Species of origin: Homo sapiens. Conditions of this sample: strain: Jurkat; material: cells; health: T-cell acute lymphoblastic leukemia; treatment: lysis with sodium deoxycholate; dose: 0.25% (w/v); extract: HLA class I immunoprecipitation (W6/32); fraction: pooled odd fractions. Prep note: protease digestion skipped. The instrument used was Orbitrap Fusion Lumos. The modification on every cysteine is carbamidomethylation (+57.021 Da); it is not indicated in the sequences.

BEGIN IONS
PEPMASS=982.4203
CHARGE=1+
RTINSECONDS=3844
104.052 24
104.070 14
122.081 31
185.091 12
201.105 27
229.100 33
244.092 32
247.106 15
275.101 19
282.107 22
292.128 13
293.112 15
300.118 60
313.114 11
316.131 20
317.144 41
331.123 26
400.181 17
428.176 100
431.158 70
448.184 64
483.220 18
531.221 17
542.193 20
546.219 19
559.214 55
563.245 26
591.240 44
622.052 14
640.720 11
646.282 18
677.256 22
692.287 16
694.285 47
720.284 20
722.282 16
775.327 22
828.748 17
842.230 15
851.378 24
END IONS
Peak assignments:
m/z 851.378: y7+
m/z 229.100: b2+ +MP
m/z 316.131: b3+ +S
m/z 431.158: b4+ +D
m/z 559.214: b5+ +Q
m/z 722.282: b6+ +Y
m/z 542.193: b5-NH3+
m/z 201.105: a2+
m/z 531.221: a5+
m/z 694.285: a6+
m/z 282.107: int(PSD-H2O)
m/z 300.118: int(PSD)
m/z 313.114: int(SDQ-H2O)
m/z 331.123: int(SDQ)
m/z 428.176: int(PSDQ)
m/z 591.240: int(PSDQY)
m/z 720.284: int(PSDQYE)
m/z 104.052: M immonium
Sequence: MPSDQYEL (prob. 0.99)
PTMs: none
Backbone bonds with an ion: 6 of 7
Protein match: Nuclear pore membrane glycoprotein 210 (NUP210, Q8TEM1)
Residues whose order the peaks leave open: E7-L8